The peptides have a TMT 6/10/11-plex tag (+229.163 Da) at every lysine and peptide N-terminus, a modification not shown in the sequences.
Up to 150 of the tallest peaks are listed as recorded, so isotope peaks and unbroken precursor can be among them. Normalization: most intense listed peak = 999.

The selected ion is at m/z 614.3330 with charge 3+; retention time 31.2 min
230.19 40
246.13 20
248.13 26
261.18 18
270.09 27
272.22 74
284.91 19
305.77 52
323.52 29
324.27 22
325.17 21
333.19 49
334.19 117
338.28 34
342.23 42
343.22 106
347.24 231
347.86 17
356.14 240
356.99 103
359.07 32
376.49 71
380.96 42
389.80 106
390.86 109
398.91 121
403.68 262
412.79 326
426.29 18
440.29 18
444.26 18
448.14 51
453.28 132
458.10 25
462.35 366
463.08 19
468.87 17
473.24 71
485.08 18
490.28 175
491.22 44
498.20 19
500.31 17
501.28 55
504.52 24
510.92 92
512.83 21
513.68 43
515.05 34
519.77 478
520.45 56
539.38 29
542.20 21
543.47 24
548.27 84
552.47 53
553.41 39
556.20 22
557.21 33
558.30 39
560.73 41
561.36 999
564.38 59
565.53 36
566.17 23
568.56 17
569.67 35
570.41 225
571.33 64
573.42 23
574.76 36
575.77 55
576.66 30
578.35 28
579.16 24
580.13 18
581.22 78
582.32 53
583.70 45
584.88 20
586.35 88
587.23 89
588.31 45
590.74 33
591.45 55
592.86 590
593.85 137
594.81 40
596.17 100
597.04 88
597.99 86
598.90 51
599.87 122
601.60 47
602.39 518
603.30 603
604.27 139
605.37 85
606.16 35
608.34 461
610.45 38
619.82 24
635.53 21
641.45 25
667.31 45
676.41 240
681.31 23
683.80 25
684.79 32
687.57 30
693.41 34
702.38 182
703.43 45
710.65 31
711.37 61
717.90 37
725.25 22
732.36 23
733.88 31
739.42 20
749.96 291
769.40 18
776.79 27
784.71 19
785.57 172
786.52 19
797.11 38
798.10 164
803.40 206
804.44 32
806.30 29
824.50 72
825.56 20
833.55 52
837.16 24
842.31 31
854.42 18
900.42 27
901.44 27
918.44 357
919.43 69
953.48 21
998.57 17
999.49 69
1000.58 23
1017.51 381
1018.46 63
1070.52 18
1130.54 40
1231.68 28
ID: QDHTIVDTVLM(+15.99)APR (prob. 0.99)
Modified residues: oxidation on M11; Precursor mass error: +3.0 ppm; Explained intensity: 49%; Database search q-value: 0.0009; From protein: Integrin beta-4 (ITGB4, P16144); Species: Homo sapiens; Observed mass: 1839.977 Da
Explained peaks:
m/z 272.22: y2
m/z 343.22: y3
m/z 490.28: y4
m/z 603.30: y5
m/z 702.38: y6
m/z 803.40: y7
m/z 918.44: y8
m/z 1017.51: y9
m/z 1130.54: y10
m/z 1231.68: y11
m/z 473.24: b2
m/z 711.37: b4
m/z 356.14: b4 2+
m/z 824.50: b5
m/z 412.79: b5 2+
m/z 462.35: b6 2+
m/z 519.77: b7 2+
m/z 570.41: b8 2+
m/z 749.96: b11 2+
m/z 785.57: b12 2+
m/z 586.35: y5-NH3
m/z 510.92: b7-H2O 2+
m/z 561.36: b8-H2O 2+
m/z 608.34: parent-H2O 3+
m/z 491.22: y4 iso1
m/z 604.27: y5 iso1
m/z 703.43: y6 iso1
m/z 804.44: y7 iso1
m/z 825.56: b5 iso1
m/z 919.43: y8 iso1
m/z 1018.46: y9 iso1

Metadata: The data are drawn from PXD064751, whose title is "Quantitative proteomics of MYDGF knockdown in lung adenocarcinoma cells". The sample was taken from Homo sapiens. Protein in TEABC, TCEP reduction, MMTS alkylation, trypsin digestion, TMT 6-plex labelling and pooling; SCX fractionation then nano reversed-phase C18 LC-MS/MS on an Orbitrap Fusion Lumos. Digestion of the proteins employed trypsin. Recorded with CID fragmentation (instrument: Orbitrap Fusion Lumos). Fragment masses are of low resolution, good to about 0.5 m/z.